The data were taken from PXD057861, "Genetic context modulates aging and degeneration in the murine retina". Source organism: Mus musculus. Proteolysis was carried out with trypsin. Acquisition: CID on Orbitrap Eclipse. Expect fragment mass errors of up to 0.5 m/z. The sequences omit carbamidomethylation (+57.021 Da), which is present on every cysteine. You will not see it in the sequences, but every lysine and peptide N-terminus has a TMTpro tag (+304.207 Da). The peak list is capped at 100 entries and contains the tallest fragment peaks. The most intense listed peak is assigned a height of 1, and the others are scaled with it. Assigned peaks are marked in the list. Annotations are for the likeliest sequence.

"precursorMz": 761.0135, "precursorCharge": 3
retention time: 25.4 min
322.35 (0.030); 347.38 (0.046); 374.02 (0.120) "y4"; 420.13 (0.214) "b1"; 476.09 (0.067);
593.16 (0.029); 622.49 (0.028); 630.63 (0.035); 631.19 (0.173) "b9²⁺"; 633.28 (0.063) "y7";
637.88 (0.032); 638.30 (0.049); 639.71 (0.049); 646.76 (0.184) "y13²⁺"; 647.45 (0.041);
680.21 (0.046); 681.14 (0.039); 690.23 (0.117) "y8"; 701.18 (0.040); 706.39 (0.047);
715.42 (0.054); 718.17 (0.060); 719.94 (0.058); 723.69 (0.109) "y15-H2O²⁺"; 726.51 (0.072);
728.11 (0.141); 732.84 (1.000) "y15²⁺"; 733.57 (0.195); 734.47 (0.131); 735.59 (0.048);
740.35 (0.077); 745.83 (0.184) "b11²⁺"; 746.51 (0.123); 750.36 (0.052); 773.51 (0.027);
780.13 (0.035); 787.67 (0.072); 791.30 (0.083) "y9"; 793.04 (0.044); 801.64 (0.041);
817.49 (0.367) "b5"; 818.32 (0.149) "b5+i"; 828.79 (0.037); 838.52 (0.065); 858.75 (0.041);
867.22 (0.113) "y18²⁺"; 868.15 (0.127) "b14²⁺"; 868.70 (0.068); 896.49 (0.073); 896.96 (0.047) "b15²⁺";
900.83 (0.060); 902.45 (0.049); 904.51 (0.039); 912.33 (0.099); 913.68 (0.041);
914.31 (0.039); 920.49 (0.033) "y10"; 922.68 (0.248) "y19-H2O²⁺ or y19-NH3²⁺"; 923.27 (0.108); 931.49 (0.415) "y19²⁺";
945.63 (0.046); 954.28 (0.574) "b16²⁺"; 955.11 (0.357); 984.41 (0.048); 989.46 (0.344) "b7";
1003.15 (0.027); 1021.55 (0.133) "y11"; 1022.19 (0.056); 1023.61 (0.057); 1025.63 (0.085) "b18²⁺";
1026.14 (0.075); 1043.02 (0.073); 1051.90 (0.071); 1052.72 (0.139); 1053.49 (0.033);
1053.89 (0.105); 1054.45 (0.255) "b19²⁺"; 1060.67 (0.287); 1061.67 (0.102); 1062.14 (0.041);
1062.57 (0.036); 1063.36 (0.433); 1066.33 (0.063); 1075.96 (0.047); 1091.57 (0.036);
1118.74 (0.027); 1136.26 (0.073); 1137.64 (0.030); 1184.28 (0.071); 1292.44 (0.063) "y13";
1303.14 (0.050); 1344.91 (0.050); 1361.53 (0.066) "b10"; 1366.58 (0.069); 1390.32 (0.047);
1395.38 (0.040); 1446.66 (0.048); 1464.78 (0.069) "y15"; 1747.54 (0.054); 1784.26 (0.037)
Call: DQGPDGDRDTETGSGDAAGR
Conf.: 99%
Alternative assignments: nothing close
Modified residues: only the fixed ones
Theoretical neutral mass: 2280.0175 Da
Mass error: +0.5 ppm
Share of listed intensity explained: 50%
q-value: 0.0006
Species: Mus musculus
Neutral mass: 2280.019 Da
Stretches of unproven order: G3-D5, G6-D7, R8-D9